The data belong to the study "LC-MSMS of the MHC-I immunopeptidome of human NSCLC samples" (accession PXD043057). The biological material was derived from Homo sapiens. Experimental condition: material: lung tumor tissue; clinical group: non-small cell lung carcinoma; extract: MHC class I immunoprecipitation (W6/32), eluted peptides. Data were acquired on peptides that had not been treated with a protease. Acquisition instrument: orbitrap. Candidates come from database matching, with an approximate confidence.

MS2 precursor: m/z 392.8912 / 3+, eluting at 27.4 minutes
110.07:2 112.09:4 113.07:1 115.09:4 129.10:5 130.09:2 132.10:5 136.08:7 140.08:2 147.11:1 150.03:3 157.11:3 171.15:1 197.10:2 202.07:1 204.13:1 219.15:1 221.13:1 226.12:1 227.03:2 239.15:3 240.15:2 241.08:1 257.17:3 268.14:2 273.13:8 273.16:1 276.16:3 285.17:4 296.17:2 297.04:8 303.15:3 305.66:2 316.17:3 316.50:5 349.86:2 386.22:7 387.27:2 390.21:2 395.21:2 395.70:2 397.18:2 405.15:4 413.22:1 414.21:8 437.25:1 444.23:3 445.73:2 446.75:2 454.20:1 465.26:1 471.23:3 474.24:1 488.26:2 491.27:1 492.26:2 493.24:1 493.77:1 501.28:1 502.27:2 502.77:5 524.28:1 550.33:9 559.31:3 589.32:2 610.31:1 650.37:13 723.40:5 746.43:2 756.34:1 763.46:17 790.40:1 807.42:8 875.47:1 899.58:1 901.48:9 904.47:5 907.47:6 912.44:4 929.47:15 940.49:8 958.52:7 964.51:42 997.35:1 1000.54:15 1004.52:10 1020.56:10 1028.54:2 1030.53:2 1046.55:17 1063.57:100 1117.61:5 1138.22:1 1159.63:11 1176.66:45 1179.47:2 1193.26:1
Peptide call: RQEGRYRVL
Conf.: confident
Modified residues: none | Monoisotopic mass: 1175.6523 Da | Error: -0.5 ppm | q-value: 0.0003 | Protein: Probable RNA polymerase II nuclear localization protein SLC7A6OS (SLC7A6OS, Q96CW6) | Taxon: Homo sapiens | Order not fixed by the main ion series: R7-V8
Interpreted peaks: [(1176.66, "precursor"), (763.46, "y6"), (929.47, "b7-17"), (1020.56, "y8"), (550.33, "y4"), (414.21, "b3"), (386.22, "a3"), (136.08, "Y immonium"), (132.10, "y1"), (112.09, "R-17 immonium"), (285.17, "b2"), (257.17, "a2"), (471.23, "b4"), (502.27, "y8-17^2"), (387.27, "y3"), (395.70, "b6^2"), (305.66, "b5-17^2"), (1028.54, "b8-17"), (746.43, "y6-17"), (446.75, "y7^2"), (268.14, "b2-17"), (397.18, "b3-17"), (875.47, "y7-17"), (790.40, "b6"), (610.31, "b5-17"), (454.20, "b4-17")]